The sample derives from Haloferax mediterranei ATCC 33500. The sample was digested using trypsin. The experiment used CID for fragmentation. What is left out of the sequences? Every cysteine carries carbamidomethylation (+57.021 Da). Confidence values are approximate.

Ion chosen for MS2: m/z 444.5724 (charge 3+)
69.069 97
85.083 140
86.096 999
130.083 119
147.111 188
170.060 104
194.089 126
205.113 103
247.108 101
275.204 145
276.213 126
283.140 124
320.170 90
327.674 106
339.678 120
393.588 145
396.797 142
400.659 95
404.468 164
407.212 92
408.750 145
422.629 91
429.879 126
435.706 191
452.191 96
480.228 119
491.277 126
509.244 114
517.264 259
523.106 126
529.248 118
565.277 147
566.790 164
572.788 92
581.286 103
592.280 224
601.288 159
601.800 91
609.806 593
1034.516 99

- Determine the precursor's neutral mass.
  1330.695 Da, i.e. (m/z − 1.00728) × 3.

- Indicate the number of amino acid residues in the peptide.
  11 residues in total.

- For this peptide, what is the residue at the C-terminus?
  K, that is, lysine.

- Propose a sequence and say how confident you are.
  IGQHELYTDKK, almost certain, 99%

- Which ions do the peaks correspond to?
  86.096 imm L/I, 130.083 y1-NH3, 147.111 y1, 275.204 y2, 283.140 b5^2, 327.674 y5^2, 339.678 b6^2, 491.277 y4, 517.264 y8^2, 529.248 b9^2, 565.277 b5, 572.788 y9-NH3^2, 581.286 y9^2, 601.288 y10-NH3^2, 609.806 y10^2

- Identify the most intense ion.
  Peak at m/z 86.096, assigned imm L/I: the immonium ion of leucine or isoleucine.

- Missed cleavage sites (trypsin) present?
  1, namely after K10.

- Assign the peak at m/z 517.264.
  The peak at m/z 517.264 belongs to y8^2, i.e. the last 8 residues (HELYTDKK), charge 2+.